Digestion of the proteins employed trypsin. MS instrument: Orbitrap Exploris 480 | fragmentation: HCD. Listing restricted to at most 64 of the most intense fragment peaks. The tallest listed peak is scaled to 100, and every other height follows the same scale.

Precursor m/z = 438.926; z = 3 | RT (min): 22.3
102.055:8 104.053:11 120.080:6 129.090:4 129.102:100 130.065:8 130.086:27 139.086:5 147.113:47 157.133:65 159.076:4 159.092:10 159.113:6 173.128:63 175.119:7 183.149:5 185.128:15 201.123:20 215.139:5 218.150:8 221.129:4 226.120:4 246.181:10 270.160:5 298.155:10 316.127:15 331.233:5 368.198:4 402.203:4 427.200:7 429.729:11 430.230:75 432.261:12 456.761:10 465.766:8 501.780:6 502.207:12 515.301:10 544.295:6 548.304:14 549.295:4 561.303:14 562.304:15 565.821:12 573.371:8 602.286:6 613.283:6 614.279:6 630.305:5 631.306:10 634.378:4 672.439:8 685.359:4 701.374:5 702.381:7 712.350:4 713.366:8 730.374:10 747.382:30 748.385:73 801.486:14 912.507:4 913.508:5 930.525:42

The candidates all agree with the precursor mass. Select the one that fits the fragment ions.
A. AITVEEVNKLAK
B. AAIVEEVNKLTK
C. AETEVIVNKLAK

It is A, AITVEEVNKLAK. Matching the b and y ions to the spectrum gives 11 for A, 1 for B and 5 for C.

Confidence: 99%
Identified fragments: 102.055 = imm. E; 129.102 = y1-H2O; 130.086 = y1-NH3; 147.113 = y1; 157.133 = a2; 185.128 = b2; 201.123 = y2-NH3; 218.150 = y2; 331.233 = y3; 456.761 = y8-H2O(2+); 465.766 = y8(2+); 515.301 = y9(2+); 565.821 = y10(2+); 573.371 = y5; 672.439 = y6; 801.486 = y7; 912.507 = y8-H2O; 930.525 = y8